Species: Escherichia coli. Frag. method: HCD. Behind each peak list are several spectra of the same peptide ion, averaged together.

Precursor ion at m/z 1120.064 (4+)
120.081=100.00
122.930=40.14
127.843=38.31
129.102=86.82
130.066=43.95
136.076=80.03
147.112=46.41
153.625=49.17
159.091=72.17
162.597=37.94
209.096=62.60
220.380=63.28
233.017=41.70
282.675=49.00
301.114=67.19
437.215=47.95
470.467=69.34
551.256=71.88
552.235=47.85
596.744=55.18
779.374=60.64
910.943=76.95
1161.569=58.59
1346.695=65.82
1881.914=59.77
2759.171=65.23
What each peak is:
147.11 y1
1346.70 y12
910.94 y16^2
437.22 b4
551.26 b5
779.37 b7
129.10 y1-H2O
301.11 internal EGN
120.08 Imm-F
Matches:
- LGEHNIDVLEGNEQFINAAKIITHPN(+0.98)FN(+0.98)GNTLDNDIMLIK (0.40)
- something unlisted (0.60)